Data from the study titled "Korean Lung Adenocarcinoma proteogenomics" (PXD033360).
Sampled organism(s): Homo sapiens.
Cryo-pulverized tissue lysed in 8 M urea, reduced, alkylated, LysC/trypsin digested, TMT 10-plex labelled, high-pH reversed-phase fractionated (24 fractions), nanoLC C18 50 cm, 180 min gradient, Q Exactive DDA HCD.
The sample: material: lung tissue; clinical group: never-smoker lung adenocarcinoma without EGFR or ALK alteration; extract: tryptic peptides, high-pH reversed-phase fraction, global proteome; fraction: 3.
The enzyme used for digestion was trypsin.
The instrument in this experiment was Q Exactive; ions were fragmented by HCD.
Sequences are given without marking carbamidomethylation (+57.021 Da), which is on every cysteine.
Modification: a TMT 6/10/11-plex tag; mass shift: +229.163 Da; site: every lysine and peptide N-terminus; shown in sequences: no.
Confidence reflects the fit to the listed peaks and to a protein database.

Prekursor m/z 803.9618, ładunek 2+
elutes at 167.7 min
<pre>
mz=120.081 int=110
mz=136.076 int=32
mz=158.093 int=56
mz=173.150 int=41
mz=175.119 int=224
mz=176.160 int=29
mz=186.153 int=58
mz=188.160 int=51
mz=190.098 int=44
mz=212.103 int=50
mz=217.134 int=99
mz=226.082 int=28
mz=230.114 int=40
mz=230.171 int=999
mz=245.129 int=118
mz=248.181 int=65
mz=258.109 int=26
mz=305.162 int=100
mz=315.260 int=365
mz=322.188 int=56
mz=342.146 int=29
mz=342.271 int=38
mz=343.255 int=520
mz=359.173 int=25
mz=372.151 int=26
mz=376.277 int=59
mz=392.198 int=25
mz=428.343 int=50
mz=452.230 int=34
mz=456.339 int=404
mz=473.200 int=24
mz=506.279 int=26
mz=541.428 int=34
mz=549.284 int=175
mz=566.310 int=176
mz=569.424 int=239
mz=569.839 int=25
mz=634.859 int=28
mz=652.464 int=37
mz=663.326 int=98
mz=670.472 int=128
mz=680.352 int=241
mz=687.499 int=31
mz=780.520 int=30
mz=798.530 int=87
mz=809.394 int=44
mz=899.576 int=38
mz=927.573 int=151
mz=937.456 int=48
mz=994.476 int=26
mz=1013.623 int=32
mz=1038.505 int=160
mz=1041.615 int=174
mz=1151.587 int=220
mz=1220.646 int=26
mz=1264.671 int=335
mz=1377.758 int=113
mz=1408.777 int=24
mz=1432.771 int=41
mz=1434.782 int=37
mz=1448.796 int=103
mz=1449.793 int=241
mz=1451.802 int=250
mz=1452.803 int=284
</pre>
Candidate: ILLTQENPFFR
How sure: 99%
Could also be: none in contention
Modified residues: only the fixed ones | Elemental formula: C73[13C]4H120N17[15N]O19 | Precursor mass error: +0.5 ppm | Taxon: Homo sapiens | Order not shown by the fragments: P8-F9
Assignments:
<pre>
mz=120.081 int=110 = immonium F
mz=136.076 int=32 = none
mz=158.093 int=56 = y1-NH3
mz=173.150 int=41 = none
mz=175.119 int=224 = y1
mz=176.160 int=29 = none
mz=186.153 int=58 = none
mz=188.160 int=51 = none
mz=190.098 int=44 = none
mz=212.103 int=50 = internal NP
mz=217.134 int=99 = internal PF-CO
mz=226.082 int=28 = none
mz=230.114 int=40 = internal TQ
mz=230.171 int=999 = intact tag
mz=245.129 int=118 = internal PF
mz=248.181 int=65 = none
mz=258.109 int=26 = internal QE
mz=305.162 int=100 = y2-NH3
mz=315.260 int=365 = a1
mz=322.188 int=56 = y2
mz=342.146 int=29 = none
mz=342.271 int=38 = none
mz=343.255 int=520 = b1
mz=359.173 int=25 = internal NPF
mz=372.151 int=26 = internal QEN
mz=376.277 int=59 = none
mz=392.198 int=25 = internal PFF
mz=428.343 int=50 = a2
mz=452.230 int=34 = y3-NH3
mz=456.339 int=404 = b2
mz=473.200 int=24 = internal TQEN
mz=506.279 int=26 = none
mz=541.428 int=34 = a3
mz=549.284 int=175 = y4-NH3
mz=566.310 int=176 = y4
mz=569.424 int=239 = b3
mz=569.839 int=25 = none
mz=634.859 int=28 = none
mz=652.464 int=37 = b4-H2O
mz=663.326 int=98 = y5-NH3
mz=670.472 int=128 = b4
mz=680.352 int=241 = y5
mz=687.499 int=31 = none
mz=780.520 int=30 = b5-H2O
mz=798.530 int=87 = b5
mz=809.394 int=44 = y6
mz=899.576 int=38 = a6
mz=927.573 int=151 = b6
mz=937.456 int=48 = y7
mz=994.476 int=26 = none
mz=1013.623 int=32 = a7
mz=1038.505 int=160 = y8
mz=1041.615 int=174 = b7
mz=1151.587 int=220 = y9
mz=1220.646 int=26 = none
mz=1264.671 int=335 = y10
mz=1377.758 int=113 = none
mz=1408.777 int=24 = none
mz=1432.771 int=41 = none
mz=1434.782 int=37 = none
mz=1448.796 int=103 = none
mz=1449.793 int=241 = none
mz=1451.802 int=250 = none
mz=1452.803 int=284 = none
</pre>